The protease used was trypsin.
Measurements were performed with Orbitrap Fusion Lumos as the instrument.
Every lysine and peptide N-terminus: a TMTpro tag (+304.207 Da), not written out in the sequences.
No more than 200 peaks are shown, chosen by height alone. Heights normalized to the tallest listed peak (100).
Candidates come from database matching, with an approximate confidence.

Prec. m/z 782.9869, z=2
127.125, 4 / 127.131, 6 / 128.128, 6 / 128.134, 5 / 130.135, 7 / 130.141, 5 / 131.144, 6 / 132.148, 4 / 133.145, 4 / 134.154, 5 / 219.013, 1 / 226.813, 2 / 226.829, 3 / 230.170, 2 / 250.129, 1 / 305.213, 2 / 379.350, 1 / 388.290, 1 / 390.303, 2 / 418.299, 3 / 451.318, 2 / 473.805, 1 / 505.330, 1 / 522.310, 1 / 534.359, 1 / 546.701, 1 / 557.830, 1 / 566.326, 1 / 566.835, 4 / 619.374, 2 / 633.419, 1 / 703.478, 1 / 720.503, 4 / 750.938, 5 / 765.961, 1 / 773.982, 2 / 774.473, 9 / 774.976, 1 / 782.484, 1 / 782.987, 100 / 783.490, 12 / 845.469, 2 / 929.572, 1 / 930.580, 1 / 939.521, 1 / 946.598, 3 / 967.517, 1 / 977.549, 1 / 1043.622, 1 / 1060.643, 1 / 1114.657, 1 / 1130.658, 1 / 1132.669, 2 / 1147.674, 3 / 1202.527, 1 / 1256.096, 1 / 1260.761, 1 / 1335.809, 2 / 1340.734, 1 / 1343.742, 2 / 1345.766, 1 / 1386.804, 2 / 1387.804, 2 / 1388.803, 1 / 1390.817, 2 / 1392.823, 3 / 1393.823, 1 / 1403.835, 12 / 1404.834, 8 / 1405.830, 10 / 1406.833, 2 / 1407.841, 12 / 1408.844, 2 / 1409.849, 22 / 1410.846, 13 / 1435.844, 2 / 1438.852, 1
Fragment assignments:
451.318: y1
720.503: y3
946.598: y5
473.805: y5++
1060.643: y6
1147.674: y7
418.299: b1
505.330: b2
619.374: b3
845.469: b5
1114.657: b7
557.830: b7++
703.478: y3-NH3
929.572: y5-NH3
1043.622: y6-NH3
522.310: y6-NH3++
1130.658: y7-NH3
390.303: a1
773.982: p-H2O++
774.473: p-NH3++
782.987: p++
305.213: tag ion
127.125: tag reporter
127.131: tag reporter
128.128: tag reporter
128.134: tag reporter
130.135: tag reporter
130.141: tag reporter
131.144: tag reporter
132.148: tag reporter
133.145: tag reporter
134.154: tag reporter
774.976: p-NH3++ M+1
783.490: p++ M+1
930.580: y5-NH3 M+1
Peptide matches:
1. LSNPELRK (98%)
Mods: only the fixed ones | Cleavages seen: 5 of 7 | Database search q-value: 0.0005 | Neutral mass: 1563.959 Da | Order not fixed by the main ion series: P4-E5, L6-R7